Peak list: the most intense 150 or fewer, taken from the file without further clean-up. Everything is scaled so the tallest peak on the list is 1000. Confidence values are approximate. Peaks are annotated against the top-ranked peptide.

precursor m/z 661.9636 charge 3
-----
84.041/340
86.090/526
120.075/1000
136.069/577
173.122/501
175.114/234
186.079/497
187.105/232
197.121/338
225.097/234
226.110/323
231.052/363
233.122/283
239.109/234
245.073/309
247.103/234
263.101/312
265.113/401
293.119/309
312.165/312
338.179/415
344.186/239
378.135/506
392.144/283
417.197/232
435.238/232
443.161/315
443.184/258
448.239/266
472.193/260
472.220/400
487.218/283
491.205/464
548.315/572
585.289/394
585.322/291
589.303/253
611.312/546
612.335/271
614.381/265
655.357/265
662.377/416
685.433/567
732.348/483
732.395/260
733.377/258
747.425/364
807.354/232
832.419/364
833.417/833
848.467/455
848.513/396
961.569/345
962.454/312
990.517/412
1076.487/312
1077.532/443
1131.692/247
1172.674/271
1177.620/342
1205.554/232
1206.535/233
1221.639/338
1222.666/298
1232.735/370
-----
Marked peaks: 585.289: y4, 732.348: y5, 833.417: y6, 962.454: y7, 1076.487: y8, 1205.554: y9, 487.218: b4
Putative peptide: [Gln->pyro-Glu]-QIFDEYENETFLC[Carbamidomethyl]HR
P(correct): 0.90
Monoisotopic mass: 1982.8469 Da
Protein: MOB-like protein phocein (MOB4, Q9Y3A3)
Residues: 176-190
Species: Homo sapiens
Stretches of unproven order: Q1-D4, E5-Y6, L12-R15

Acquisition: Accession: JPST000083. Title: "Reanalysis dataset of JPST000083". Source species: Homo sapiens. Sample conditions: strain: 414C2 induced pluripotent stem cell line; material: cells. The proteins were cleaved with trypsin. The instrument used was TripleTOF 5600.